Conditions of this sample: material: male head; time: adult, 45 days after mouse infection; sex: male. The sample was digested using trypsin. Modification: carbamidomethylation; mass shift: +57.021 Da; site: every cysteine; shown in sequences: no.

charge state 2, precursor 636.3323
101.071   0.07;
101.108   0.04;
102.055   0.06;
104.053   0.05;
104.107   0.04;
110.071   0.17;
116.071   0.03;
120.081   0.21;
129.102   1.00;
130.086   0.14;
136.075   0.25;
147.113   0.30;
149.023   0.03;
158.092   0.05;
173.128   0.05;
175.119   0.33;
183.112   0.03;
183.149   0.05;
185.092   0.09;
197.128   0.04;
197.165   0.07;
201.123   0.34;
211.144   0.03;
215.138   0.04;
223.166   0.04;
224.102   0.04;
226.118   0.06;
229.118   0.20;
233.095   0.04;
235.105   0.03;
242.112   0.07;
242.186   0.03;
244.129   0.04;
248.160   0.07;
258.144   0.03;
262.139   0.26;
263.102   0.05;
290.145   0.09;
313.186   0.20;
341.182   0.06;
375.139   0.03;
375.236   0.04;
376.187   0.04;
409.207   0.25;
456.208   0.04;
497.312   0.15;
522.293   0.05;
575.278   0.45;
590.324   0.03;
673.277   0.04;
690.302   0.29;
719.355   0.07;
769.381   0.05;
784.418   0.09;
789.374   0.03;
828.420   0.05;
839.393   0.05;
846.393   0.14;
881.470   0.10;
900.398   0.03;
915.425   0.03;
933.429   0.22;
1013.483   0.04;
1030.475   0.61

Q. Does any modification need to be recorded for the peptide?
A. Yes, modified as follows: deamidation on N7.

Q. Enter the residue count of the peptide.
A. 12 residues in total.

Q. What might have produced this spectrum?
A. KIPSGVN(+0.98)GVEDR
Chance of being right: 99%

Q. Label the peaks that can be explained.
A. 175.12 [y1]; 290.15 [y2]; 575.28 [y5]; 690.30 [y6]; 789.37 [y7]; 846.39 [y8]; 933.43 [y9]; 1030.48 [y10]; 242.19 [b2]; 158.09 [y1-NH3]; 673.28 [y6-NH3]; 915.43 [y9-H2O]; 101.11 [a1]; 224.10 [int(PSG-H2O)]; 226.12 [int(SGV-H2O)]; 242.11 [int(PSG)]; 244.13 [int(SGV)]; 341.18 [int(PSGV)]; 456.21 [int(PSGVN(+0.98))]; 102.06 [E immonium]

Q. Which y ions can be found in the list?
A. y1, y2, y5, y6, y7, y8, y9 and y10.

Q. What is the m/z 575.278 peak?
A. The peak at m/z 575.278 is assigned to y5, which represents the last 5 residues (GVEDR), charge 1+.

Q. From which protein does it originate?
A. dihydropyrimidinase (G4VES1), residues 356 to 367.